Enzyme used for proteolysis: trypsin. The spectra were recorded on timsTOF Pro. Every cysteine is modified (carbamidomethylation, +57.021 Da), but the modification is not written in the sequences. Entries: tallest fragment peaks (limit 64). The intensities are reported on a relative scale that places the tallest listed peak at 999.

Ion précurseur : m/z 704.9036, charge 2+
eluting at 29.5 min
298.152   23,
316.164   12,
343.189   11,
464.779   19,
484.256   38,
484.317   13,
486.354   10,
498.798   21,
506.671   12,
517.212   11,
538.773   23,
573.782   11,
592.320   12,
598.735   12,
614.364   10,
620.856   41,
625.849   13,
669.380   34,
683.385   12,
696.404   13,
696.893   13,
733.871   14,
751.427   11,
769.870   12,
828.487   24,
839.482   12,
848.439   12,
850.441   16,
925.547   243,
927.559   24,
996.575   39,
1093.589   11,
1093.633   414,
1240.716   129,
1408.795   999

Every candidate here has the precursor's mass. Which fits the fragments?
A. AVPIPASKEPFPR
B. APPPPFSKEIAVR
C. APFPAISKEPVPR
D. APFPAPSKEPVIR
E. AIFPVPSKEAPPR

Answer: D
The b and y ion matches total 1 for A, 3 for B, 9 for C, 11 for D and 1 for E.

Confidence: almost certain, 99%
Ion assignments:
b3-H2O: 298.152
b3: 316.164
b5: 484.256
y4: 484.317
y9^2: 498.798
y11^2: 620.856
y12^2: 669.380
y7: 828.487
y8: 925.547
y9: 996.575
y10: 1093.633
y11: 1240.716
precursor: 1408.795